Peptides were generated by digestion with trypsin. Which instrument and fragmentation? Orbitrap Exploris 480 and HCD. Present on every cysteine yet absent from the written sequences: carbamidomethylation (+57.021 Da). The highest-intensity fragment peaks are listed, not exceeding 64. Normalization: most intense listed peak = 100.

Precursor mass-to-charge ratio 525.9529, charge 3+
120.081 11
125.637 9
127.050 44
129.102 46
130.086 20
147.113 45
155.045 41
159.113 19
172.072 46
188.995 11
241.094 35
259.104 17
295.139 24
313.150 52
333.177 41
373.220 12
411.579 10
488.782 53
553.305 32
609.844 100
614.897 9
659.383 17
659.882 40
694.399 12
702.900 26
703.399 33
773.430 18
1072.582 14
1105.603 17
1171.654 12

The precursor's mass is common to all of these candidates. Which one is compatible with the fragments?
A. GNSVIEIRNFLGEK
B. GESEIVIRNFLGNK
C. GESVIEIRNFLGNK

A, that is, GNSVIEIRNFLGEK. b and y ion matches: 10 for A, 1 for B and 1 for C.

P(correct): 0.99
Interpreted peaks: 147.11 is y1, 333.18 is y3, 488.78 is y8^2+, 1105.60 is y9, 553.31 is y9^2+, 609.84 is y10^2+, 659.38 is y11^2+, 702.90 is y12^2+, 172.07 is b2, 259.10 is b3, 129.10 is y1-H2O, 130.09 is y1-NH3, 155.05 is b2-NH3, 241.09 is b3-H2O, 120.08 is imm(F), 703.40 is y12^2+ isotope